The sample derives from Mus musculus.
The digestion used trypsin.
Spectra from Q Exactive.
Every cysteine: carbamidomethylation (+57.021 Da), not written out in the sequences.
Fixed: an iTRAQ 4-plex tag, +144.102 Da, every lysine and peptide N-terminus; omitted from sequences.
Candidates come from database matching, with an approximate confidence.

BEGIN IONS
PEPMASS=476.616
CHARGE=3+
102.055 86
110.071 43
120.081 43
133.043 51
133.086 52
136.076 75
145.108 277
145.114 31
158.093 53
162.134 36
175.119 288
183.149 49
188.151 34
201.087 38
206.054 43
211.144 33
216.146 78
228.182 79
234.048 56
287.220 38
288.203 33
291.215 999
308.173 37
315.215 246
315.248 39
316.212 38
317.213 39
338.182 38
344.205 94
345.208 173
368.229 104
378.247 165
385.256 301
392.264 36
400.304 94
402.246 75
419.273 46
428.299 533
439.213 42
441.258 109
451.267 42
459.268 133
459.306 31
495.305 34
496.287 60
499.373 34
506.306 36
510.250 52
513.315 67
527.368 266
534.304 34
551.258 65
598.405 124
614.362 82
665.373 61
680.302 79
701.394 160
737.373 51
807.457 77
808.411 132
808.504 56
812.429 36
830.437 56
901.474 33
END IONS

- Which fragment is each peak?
  175.119 [y1] | 288.203 [y2] | 385.256 [y3] | 513.315 [y4] | 614.362 [y5] | 701.394 [y6] | 830.437 [y7] | 901.474 [y8] | 216.146 [b1] | 315.215 [b2] | 428.299 [b3] | 527.368 [b4] | 598.405 [b5] | 158.093 [y1-17] | 368.229 [y3-17] | 495.305 [y4-18] | 496.287 [y4-17] | 812.429 [y7-18] | 188.151 [a1] | 287.220 [a2] | 400.304 [a3] | 499.373 [a4] | 183.149 [internal PI-28] | 201.087 [internal AE] | 211.144 [internal PI] | 102.055 [imm. E] | 145.108 [tag ion]

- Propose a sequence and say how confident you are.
  AVLVAESTQPIR, 99%

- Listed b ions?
  b1, b2, b3, b4 and b5.

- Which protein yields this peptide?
  Nuclear pore membrane glycoprotein 210-like (Nup210l, Q9D2F7), residues 88 to 99.

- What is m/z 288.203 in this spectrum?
  m/z 288.203 = y2; the last 2 residues (IR), charge 1+.